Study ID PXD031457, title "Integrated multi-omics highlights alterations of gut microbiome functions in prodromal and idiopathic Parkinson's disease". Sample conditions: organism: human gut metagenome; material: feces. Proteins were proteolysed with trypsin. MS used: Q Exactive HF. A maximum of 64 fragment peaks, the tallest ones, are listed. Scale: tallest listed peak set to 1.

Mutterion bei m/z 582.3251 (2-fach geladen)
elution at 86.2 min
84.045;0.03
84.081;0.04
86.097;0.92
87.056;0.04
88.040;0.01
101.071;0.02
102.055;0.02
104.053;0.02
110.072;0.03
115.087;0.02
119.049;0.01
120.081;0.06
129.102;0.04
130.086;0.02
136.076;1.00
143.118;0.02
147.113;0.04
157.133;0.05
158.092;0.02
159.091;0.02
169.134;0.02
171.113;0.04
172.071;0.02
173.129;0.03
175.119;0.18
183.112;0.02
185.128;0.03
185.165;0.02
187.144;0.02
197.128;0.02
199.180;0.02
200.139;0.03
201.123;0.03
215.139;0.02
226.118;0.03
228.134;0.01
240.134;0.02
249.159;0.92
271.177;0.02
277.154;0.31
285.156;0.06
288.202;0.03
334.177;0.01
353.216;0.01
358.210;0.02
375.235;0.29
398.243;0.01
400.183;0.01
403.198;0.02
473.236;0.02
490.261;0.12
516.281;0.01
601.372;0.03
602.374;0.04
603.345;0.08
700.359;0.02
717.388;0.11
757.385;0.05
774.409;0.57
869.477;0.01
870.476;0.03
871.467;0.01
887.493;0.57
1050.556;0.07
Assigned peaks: {"y1": 175.119, "y2": 288.202, "y3": 375.235, "y4": 490.261, "y5": 603.345, "y6": 717.388, "y7": 774.409, "y8": 887.493, "y9": 1050.556, "b2": 277.154, "y1-NH3": 158.092, "y2-NH3": 271.177, "y3-NH3": 358.210, "y4-NH3": 473.236, "y6-NH3": 700.359, "y7-NH3": 757.385, "y8-H2O": 869.477, "a2": 249.159, "internal LG-CO": 143.118, "internal LG": 171.113, "internal GN": 172.071, "internal SL-CO": 173.129, "internal SL-H2O": 183.112, "internal NL-CO": 200.139, "internal SL": 201.123, "internal NL": 228.134, "internal LGN": 285.156, "internal YLG": 334.177, "internal GNLD": 400.183, "imm(L/I)": 86.097, "imm(N)": 87.056, "imm(D)": 88.040, "imm(Y)": 136.076}
Match: LYLGNLDSLR
Certainty: near certain, 99%
PTMs: none
Calculated mass: 1162.6346 Da
Precursor error: +0.9 ppm
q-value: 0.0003
Precursor neutral mass: 1162.636 Da
Residues the ladder does not order: none